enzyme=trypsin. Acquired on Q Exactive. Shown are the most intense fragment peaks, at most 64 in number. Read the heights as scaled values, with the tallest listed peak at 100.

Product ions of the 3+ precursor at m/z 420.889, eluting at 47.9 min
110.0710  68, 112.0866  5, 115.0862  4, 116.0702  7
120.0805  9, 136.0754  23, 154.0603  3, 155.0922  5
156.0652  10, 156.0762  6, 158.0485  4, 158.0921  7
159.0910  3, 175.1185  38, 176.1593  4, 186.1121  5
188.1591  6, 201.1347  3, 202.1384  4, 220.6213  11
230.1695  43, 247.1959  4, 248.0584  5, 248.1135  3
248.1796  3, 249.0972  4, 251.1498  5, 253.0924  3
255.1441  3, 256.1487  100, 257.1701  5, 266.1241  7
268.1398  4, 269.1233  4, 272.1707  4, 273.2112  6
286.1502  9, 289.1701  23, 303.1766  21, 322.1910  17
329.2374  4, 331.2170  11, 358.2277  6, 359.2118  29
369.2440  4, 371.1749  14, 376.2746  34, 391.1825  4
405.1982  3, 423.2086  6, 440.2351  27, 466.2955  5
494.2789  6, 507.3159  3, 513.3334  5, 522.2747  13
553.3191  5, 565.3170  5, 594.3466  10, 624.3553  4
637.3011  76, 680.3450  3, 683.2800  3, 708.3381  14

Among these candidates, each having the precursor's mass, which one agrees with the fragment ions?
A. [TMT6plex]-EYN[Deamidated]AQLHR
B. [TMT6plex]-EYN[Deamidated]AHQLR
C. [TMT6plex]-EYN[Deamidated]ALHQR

C, that is, [TMT6plex]-EYN[Deamidated]ALHQR.

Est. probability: 0.99
Assignments: 175.1185 (y1), 303.1766 (y2), 440.2351 (y3), 220.6213 (y3^2+), 553.3191 (y4), 624.3553 (y5), 359.2118 (b1), 522.2747 (b2), 637.3011 (b3), 708.3381 (b4), 158.0921 (y1-NH3), 286.1502 (y2-NH3), 423.2086 (y3-NH3), 331.2170 (a1), 494.2789 (a2), 680.3450 (a4), 251.1498 (int. LH), 266.1241 (int. HQ), 110.0710 (imm H), 112.0866 (imm R-NH3), 136.0754 (imm Y), 230.1695 (whole tag)